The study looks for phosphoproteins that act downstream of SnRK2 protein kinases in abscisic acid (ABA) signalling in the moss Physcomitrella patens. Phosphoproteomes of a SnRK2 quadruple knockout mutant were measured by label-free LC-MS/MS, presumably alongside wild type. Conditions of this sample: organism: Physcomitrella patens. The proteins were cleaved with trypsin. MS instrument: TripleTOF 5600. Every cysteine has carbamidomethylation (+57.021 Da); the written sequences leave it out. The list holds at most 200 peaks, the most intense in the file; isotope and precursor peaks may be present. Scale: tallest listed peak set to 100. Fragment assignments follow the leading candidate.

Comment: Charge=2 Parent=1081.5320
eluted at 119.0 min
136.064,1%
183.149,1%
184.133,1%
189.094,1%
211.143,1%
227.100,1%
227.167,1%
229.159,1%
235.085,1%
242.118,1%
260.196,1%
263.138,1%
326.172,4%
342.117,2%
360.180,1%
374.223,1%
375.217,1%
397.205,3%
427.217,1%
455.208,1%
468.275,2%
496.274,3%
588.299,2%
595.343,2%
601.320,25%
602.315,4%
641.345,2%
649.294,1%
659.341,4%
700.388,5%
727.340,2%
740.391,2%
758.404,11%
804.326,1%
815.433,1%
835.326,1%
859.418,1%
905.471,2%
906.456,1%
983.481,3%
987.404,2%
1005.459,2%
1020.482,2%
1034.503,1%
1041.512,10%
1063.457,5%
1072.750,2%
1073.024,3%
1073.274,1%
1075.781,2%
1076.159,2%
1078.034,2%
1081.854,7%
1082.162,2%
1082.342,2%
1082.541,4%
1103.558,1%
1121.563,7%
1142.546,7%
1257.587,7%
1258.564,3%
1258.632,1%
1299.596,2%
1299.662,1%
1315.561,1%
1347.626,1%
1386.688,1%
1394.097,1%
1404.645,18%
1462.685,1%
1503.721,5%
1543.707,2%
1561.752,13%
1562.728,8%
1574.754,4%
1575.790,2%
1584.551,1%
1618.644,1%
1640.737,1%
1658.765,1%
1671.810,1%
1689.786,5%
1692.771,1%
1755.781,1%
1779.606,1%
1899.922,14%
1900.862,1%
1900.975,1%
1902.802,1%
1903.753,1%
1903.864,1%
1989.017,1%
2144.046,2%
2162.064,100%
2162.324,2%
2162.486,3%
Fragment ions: 260.20 = y2 | 375.22 = y3 | 601.32 = y5 | 700.39 = y6 | 1041.51 = y9 | 1142.55 = y10 | 1257.59 = y11 | 1404.65 = y12 | 1503.72 = y13 | 1574.75 = y14 | 1689.79 = y15 | 1899.92 = y17 | 263.14 = b2 | 588.30 = b5 | 659.34 = b6 | 758.40 = b7 | 905.47 = b8 | 1121.56 = b10 | 1347.63 = b12 | 1462.69 = b13 | 1561.75 = b14 | 1658.77 = b15 | 740.39 = b7-H2O | 1103.56 = b10-H2O | 1543.71 = b14-H2O | 1073.02 = p-NH3++ | 2162.06 = p | 183.15 = int. PL-CO | 211.14 = int. PL | 326.17 = int. PLD | 496.27 = int. PLDAV
Plausible peptides:
* VYPLDAVFDTPEDVPEDIK (confidence 0.99)
Modified residues: none
Formula: C99H148N20O34
Calculated mass: 2161.0467 Da
Error: +1.3 ppm
Intensity explained: 70%
Bonds covered: 14 of 18
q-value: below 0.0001
Residues whose order the peaks leave open: V1-Y2, P3-L4, P11-E12, I18-K19